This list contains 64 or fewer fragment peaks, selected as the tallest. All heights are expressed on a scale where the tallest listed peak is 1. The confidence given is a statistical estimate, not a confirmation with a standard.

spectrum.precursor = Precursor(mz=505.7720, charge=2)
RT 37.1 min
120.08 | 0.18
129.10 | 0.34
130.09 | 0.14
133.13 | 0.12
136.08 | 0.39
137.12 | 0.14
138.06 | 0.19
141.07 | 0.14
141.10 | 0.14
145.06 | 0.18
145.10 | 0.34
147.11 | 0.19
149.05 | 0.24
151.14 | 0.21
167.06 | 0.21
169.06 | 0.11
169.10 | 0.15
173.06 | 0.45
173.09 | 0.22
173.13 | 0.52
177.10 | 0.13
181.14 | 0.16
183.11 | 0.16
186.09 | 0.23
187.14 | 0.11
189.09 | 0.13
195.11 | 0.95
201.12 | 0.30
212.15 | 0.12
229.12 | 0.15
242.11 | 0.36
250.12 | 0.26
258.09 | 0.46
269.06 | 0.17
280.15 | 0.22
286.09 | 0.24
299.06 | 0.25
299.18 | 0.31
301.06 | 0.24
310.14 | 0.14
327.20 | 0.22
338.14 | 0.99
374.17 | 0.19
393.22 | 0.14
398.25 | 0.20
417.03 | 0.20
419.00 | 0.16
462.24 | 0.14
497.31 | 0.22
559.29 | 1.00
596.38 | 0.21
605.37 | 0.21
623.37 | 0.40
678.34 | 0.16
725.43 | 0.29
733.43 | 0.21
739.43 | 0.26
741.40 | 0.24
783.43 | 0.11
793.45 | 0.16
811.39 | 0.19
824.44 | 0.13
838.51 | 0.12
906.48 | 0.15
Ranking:
* NYQVLPDR(+6.02), probability 55%
Ions assigned:
ion	m/z
imm. Y	136.08
y1+	181.14
a2+	250.12
y3+	393.22
y5+	605.37
y6+	733.43

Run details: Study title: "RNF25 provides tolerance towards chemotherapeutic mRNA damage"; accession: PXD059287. The sample was prepared from Homo sapiens. Protease for the digest: trypsin. MS/MS on Q Exactive Plus, fragmentation by HCD.